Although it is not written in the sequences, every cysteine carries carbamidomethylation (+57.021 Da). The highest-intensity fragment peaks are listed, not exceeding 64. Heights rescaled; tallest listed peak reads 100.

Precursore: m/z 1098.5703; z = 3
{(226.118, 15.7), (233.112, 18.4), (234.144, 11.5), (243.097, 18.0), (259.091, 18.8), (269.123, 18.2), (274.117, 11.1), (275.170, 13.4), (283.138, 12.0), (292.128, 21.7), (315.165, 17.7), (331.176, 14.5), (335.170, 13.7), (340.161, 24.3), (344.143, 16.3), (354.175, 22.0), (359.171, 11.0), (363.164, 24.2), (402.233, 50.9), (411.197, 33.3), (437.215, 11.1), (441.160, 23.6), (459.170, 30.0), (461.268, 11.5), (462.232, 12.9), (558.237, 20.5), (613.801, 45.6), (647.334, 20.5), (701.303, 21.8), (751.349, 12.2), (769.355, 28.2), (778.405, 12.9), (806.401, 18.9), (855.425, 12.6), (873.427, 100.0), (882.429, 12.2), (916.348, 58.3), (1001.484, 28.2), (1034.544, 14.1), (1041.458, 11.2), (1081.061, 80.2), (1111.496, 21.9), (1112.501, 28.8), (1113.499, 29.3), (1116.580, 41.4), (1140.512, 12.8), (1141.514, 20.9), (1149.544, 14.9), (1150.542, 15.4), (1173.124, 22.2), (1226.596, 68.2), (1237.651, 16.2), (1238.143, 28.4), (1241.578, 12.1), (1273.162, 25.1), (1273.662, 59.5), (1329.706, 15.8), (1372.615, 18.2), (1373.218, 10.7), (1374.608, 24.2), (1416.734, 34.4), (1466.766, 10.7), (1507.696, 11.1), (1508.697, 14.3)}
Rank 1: FSGAVSSLAELAPGTSFRPVLGDTSVSAQSVQK, probable, 90%
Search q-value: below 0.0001 | Protein's organism: Sparus aurata | Stretches of unproven order: F1-G3, P13-D23, T24-Q29, S30-V31, Q32-K33
Ions assigned: 275.170 (y2); 461.268 (y4); 1034.544 (y10); 1081.061 (y21++); 1116.580 (y22++); 1173.124 (y23++); 1237.651 (y24++); 1273.162 (y25++); 1329.706 (y26++); 1373.218 (y27++); 1416.734 (y28++); 292.128 (b3); 363.164 (b4); 462.232 (b5); 274.117 (b3-H2O); 335.170 (a4); 226.118 (internal-APG); 315.165 (internal-QSV); 1238.143 (y24++ iso1); 1273.662 (y25++ iso1)

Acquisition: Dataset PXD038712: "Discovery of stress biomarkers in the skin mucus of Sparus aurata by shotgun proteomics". The sample comes from Sparus aurata. Conditions of this sample: material: skin mucus; treatment: hypoxia. Peptides were generated by digestion with trypsin. Acquisition was done on Q Exactive.